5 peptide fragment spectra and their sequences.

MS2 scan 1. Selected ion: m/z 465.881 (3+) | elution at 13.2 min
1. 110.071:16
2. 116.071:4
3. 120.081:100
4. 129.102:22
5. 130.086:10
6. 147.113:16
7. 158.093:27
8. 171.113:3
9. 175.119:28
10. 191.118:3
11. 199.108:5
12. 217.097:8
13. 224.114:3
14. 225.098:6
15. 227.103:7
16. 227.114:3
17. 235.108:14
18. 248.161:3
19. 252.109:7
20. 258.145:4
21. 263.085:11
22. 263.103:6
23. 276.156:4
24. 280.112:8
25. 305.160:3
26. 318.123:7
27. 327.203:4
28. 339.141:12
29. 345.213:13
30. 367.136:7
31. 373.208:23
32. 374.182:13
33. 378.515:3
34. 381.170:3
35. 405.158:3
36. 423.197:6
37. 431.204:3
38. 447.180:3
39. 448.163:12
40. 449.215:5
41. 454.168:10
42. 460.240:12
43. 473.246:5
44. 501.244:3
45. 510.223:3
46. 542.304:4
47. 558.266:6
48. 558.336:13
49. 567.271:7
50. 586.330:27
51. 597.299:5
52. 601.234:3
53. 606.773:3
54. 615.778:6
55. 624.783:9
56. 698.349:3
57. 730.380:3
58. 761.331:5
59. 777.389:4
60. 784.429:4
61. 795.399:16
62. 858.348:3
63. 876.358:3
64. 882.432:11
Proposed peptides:
- FN[+0.9840]GGHSPTHSPEK (confidence 99%)
Modified residues: deamidation on N2
Explained intensity: 59%
Taxon: Homo sapiens
Assigned peaks:
110.071 imm. H
120.081 imm. F
129.102 y1-H2O
130.086 y1-NH3
147.113 y1
171.113 int(PT-CO)
199.108 int(PT)
225.098 int(HS)
227.103 int(PE)
235.108 a2
252.109 int(GGH)
258.145 y2-H2O
263.103 b2
276.156 y2
339.141 int(GGHS)
367.136 int(N[+0.9840]GGH)
373.208 y3
378.515 y11+++
423.197 int(HSPT)
460.240 y4
501.244 y9-H2O++
558.266 y11-H2O++
567.271 y11++
597.299 y5
601.234 b6
615.778 y12-H2O++
624.783 y12++
698.349 y6
777.389 y7-H2O
795.399 y7
882.432 y8

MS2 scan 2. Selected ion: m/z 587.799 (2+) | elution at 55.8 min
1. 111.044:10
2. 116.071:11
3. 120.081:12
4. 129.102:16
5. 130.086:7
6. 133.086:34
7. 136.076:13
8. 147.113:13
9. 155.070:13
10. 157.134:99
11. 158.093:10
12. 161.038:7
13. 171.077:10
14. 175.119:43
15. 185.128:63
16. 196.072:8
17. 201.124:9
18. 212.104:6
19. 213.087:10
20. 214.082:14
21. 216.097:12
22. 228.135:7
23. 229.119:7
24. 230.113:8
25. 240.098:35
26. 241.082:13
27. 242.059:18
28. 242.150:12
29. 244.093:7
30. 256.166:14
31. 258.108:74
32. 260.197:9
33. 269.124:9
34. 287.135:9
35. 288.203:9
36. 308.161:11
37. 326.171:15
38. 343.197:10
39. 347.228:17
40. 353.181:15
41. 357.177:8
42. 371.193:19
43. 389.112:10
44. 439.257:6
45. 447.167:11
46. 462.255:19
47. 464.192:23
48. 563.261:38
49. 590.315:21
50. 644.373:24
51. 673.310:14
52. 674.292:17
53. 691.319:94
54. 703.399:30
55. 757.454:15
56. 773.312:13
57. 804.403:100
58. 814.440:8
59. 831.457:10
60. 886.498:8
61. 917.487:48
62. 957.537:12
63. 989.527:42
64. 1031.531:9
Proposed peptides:
- [+42.0106]-TNLLQVC[+57.0215]ER (confidence 99%)
Modified residues: acetylation on the N-terminus and carbamidomethylation on C7
Explained intensity: 47%
Taxon: Homo sapiens
Assigned peaks:
116.071 a1
158.093 y1-NH3
175.119 y1
228.135 int(NL)
230.113 a2
240.098 b2-H2O
241.082 b2-NH3
242.150 int(LQ)
258.108 b2
287.135 y2-NH3
343.197 a3
353.181 b3-H2O
371.193 b3
447.167 y3-NH3
464.192 y3
563.261 y4
673.310 y5-H2O
674.292 y5-NH3
691.319 y5
804.403 y6
917.487 y7
1031.531 y8

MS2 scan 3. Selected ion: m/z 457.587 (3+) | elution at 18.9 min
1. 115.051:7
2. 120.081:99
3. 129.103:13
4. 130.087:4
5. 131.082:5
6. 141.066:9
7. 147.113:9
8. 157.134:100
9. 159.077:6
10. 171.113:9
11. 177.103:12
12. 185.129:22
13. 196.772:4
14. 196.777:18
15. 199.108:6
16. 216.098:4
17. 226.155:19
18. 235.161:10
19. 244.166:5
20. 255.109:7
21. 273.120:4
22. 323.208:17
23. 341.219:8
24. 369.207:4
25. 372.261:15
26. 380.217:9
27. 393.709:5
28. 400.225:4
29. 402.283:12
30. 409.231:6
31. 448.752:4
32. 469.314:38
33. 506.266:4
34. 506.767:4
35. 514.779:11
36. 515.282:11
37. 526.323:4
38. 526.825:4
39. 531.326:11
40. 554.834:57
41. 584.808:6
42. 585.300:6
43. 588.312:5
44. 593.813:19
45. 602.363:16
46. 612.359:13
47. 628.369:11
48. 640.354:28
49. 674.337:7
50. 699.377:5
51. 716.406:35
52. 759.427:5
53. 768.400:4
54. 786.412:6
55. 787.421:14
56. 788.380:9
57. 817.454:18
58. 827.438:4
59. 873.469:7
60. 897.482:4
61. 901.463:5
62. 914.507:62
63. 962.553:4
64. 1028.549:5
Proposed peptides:
- ALGTNPTNAEVRK (confidence 99%)
Modified residues: none
Explained intensity: 49%
Taxon: Homo sapiens
Assigned peaks:
129.103 y1-H2O
130.087 y1-NH3
131.082 int(GT-CO)
141.066 int(GT-H2O)
147.113 y1
157.134 a2
159.077 int(GT)
171.113 int(LG)
185.129 b2
199.108 int(PT)
216.098 int(TN)
255.109 int(GTN-H2O)
273.120 int(GTN)
400.225 y7-H2O++
402.283 y3
409.231 y7++
448.752 y8-H2O++
506.266 y9-NH3++
506.767 y9-NH3++ iso1
514.779 y9++
515.282 y9++ iso1
531.326 y4
584.808 y11-H2O++
585.300 y11-NH3++
593.813 y11++
602.363 y5
699.377 y6-NH3
716.406 y6
817.454 y7
897.482 y8-NH3
914.507 y8
1028.549 y9

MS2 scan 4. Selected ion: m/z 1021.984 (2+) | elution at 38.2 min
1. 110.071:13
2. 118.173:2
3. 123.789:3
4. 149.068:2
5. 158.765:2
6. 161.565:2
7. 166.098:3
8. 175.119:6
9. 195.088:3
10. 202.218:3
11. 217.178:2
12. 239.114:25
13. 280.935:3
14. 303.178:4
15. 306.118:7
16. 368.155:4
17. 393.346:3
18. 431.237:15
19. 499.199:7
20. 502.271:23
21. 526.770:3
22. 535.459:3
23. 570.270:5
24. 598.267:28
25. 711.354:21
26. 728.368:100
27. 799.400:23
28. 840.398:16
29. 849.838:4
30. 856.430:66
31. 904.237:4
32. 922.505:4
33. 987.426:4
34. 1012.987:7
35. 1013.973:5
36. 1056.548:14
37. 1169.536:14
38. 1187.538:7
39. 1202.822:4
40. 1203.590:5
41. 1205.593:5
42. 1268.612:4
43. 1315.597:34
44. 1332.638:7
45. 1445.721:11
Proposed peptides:
- HTEMVLEM[+15.9949]SIGAPEAQQR (confidence 99%)
Modified residues: oxidation on M8
Explained intensity: 87%
Taxon: Homo sapiens
Assigned peaks:
110.071 imm. H
175.119 y1
239.114 b2
303.178 y2
368.155 b3
431.237 y3
499.199 b4
502.271 y4
570.270 a5
598.267 b5
711.354 b6
728.368 y6
799.400 y7
840.398 b7
856.430 y8
987.426 b8
1012.987 parent-H2O++
1056.548 y10
1169.536 b10-H2O
1187.538 b10
1203.590 y11
1315.597 b12
1332.638 y12
1445.721 y13

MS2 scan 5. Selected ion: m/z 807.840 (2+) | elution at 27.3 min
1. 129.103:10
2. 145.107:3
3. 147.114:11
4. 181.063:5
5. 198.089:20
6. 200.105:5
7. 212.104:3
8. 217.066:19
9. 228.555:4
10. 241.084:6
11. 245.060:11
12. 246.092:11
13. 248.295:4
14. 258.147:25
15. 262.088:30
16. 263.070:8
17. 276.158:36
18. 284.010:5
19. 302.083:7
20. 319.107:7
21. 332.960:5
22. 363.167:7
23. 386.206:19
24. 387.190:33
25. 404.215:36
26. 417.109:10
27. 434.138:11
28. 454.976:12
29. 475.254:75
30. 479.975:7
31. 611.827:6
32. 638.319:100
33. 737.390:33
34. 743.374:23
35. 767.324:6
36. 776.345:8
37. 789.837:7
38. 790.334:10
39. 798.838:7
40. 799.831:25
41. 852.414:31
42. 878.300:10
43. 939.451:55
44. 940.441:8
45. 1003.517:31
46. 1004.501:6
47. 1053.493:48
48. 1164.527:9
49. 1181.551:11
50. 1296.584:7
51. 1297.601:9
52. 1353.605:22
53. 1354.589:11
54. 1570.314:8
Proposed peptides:
- M[+15.9949]NGDQNSDVYAQEK (confidence 90%)
Modified residues: oxidation on M1
Explained intensity: 73%
Taxon: Homo sapiens
Assigned peaks:
129.103 y1-H2O
147.114 y1
198.089 b2-CH4SO
200.105 int(AQ)
245.060 b2-NH3
258.147 y2-H2O
262.088 b2
276.158 y2
302.083 b3-NH3
319.107 b3
363.167 int(YAQ)
386.206 y3-H2O
387.190 y3-NH3
404.215 y3
417.109 b4-NH3
434.138 b4
475.254 y4
638.319 y5
737.390 y6
798.838 parent-H2O++
852.414 y7
878.300 b8
939.451 y8
1053.493 y9
1164.527 y10-NH3
1181.551 y10
1296.584 y11
1353.605 y12

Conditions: The material is from Homo sapiens. Digestion of the proteins employed trypsin. Fragmented by HCD.